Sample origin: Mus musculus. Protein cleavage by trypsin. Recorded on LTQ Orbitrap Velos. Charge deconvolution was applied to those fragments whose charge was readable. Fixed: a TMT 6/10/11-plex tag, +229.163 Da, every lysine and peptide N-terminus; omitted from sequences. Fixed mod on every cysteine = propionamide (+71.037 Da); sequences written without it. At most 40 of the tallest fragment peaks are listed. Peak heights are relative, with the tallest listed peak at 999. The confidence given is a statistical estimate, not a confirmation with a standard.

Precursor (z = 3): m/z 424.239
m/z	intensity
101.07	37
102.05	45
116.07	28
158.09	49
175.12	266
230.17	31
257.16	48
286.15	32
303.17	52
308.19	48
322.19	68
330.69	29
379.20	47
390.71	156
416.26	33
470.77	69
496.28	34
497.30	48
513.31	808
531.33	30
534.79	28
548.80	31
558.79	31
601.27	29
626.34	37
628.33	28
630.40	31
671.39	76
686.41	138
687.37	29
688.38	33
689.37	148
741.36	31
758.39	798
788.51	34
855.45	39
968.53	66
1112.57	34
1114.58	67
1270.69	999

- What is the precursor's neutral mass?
  1269.695 Da, i.e. (m/z − 1.00728) × 3.

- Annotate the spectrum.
  175.12 y1 +R | 303.17 y2 +Q | 416.26 y3 +L | 513.31 y4 +P | 257.16 y4²⁺ | 322.19 b3²⁺ +RQE | 758.39 b4 +D | 855.45 b5 +P | 968.53 b6 +L | 548.80 b7²⁺ +Q | 158.09 y1-NH3 | 286.15 y2-NH3 | 496.28 y4-NH3 | 497.30 b2-NH3 | 626.34 b3-NH3 | 741.36 b4-NH3 | 1270.69 precursor | 101.07 imm. Q | 102.05 imm. E | 230.17 cleaved tag

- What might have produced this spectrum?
  RQEDPLQR (near certain)

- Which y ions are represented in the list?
  y1, y2, y3 and y4.

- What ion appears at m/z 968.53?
  m/z 968.53 = b6; the first 6 residues (RQEDPL), charge 1+.

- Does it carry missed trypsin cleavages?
  The chain stayed uncut after R1, which makes 1.

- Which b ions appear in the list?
  b3, b4, b5, b6 and b7.